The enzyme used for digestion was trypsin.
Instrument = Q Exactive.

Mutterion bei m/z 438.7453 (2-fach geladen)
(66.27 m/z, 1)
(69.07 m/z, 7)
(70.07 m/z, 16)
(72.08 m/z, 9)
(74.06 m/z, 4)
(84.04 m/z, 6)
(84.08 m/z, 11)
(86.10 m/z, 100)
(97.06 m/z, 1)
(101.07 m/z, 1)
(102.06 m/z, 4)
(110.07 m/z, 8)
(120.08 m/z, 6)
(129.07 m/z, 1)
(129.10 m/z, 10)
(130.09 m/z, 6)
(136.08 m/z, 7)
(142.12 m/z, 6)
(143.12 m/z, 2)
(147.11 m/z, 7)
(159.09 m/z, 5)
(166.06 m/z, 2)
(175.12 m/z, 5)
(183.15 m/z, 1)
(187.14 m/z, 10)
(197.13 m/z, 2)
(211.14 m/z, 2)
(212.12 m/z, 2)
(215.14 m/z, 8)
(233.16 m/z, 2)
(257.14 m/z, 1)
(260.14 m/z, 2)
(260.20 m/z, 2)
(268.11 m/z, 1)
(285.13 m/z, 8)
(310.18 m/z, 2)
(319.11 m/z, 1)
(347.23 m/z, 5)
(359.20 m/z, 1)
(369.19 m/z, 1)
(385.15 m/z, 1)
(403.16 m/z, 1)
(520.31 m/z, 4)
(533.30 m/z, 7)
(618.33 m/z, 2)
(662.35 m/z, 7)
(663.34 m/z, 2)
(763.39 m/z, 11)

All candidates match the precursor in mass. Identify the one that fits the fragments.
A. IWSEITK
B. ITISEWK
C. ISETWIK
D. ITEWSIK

Option: D; peptide: ITEWSIK. Matched ions (b and y): 2 for A, 4 for B, 3 for C and 7 for D.

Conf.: very strong
Marked peaks: imm(T) (74.06), imm(E-H2O) (84.04), imm(K-NH3) (84.08), imm(L/I) (86.10), imm(E) (102.06), y(1)-H2O+ (129.10), y(1)-NH3+ (130.09), y(1)+ (147.11), imm(W) (159.09), a(2)+ (187.14), b(2)-H2O+ (197.13), b(2)+ (215.14), y(2)+ (260.20), y(3)+ (347.23), int EWS-H2O (385.15), int EWS (403.16), y(4)+ (533.30), y(5)+ (662.35), y(6)+ (763.39)